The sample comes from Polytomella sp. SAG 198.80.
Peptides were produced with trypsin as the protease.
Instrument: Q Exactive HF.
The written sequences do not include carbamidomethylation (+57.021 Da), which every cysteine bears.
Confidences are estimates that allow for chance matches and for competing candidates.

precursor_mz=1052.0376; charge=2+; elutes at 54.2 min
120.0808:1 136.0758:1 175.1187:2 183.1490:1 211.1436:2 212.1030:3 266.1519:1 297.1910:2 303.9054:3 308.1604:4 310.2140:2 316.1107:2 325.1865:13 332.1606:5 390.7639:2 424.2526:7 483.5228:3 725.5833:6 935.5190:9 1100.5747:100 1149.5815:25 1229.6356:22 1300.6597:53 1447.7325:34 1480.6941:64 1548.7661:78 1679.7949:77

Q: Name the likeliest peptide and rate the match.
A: NPLVMTFAEPSLSNQIWR, very high, 99%

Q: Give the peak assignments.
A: 120.0808 is Imm-F, 175.1187 is y1, 183.1490 is internal PL-CO, 211.1436 is internal PL, 212.1030 is b2, 297.1910 is a3, 308.1604 is b3-NH3, 310.2140 is internal PLV, 325.1865 is b3, 332.1606 is internal VMT, 424.2526 is b4, 1100.5747 is y9, 1229.6356 is y10, 1300.6597 is b12, 1447.7325 is y12, 1548.7661 is y13, 1679.7949 is y14